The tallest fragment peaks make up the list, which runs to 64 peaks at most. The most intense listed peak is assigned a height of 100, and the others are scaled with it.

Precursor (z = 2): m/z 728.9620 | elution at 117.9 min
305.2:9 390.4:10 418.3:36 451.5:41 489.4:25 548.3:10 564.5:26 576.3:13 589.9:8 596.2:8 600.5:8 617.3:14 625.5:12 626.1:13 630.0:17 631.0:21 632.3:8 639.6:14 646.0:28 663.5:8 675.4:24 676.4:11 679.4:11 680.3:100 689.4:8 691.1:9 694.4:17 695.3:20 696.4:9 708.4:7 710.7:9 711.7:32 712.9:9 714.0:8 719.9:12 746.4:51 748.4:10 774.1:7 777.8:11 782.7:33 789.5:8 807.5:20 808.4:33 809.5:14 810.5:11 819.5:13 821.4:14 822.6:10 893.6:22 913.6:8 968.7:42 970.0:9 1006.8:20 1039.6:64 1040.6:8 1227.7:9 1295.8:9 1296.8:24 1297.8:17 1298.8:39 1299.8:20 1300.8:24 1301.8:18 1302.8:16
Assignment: (tmtpro)-IAWAFLK(tmtpro), near certain
Bond coverage: 6 of 6 | From protein: Jouberin (Ahi1, Q8K3E5) | Location: 324-330 | Order not shown by the fragments: none
Fragment assignments: y6 at 1039.6; b4 at 746.4; y5 at 968.7; y1 at 451.5; b1 at 418.3; y4 at 782.7; y3 at 711.7; y2 at 564.5; b2 at 489.4; b3 at 675.4; b5 at 893.6; b6 at 1006.8; precursor-H2O^2 at 719.9; b3 13C at 676.4; a1 at 390.4; y6 13C at 1040.6

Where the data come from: Organism: Mus musculus. Sample conditions: material: retina; mixed conditions: nine mouse strains at 4, 12 and 18 months, both sexes, plus pooled carrier channel. The protein sample was treated with trypsin for digestion. Instrument: Orbitrap Eclipse; fragmentation: CID. The fragment scans are low resolution (about ±0.5 m/z).